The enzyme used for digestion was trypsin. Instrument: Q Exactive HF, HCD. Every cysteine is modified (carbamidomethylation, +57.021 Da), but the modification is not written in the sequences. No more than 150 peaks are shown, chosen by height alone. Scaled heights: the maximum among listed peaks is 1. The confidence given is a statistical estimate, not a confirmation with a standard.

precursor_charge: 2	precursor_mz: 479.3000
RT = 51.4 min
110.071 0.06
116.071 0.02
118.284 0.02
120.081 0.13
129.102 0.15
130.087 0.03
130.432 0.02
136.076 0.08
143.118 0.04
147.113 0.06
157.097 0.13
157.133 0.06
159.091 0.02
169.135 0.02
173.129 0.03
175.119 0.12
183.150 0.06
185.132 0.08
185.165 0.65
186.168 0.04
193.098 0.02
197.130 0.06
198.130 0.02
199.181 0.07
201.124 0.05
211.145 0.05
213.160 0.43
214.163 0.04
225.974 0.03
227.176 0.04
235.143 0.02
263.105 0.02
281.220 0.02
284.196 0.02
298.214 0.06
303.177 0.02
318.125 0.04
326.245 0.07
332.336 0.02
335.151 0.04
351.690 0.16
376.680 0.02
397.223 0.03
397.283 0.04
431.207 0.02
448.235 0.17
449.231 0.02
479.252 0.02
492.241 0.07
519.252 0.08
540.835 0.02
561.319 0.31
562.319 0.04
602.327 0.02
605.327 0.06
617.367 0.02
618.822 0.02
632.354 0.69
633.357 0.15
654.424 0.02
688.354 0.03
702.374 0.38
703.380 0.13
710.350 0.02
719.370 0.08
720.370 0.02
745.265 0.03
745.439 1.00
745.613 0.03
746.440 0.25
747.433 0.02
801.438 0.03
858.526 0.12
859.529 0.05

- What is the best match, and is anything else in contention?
  * VLLALICR	probable, 85%
* VLLAILCR	outside chance, 10%
Leucine and isoleucine cannot be told apart here.

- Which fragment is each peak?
  175.12 y1 | 185.17 a2 | 186.17 a2 iso1 | 199.18 internal LL-CO | 213.16 b2 | 214.16 b2 iso1 | 227.18 internal LL | 298.21 internal LLA | 318.13 y2-NH3 | 326.25 b3 | 335.15 y2 | 397.28 b4 | 431.21 y3-NH3 | 448.24 y3 | 561.32 y4 | 562.32 y4 iso1 | 632.35 y5 | 633.36 y5 iso1 | 745.44 y6 | 746.44 y6 iso1 | 858.53 y7 | 859.53 y7 iso1

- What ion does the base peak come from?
  m/z 745.439: y6, the last 6 residues (LALICR), charge 1+.

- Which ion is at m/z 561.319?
  The ion y4 accounts for m/z 561.319: the last 4 residues (LICR), charge 1+.

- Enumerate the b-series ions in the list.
  b2, b3 and b4.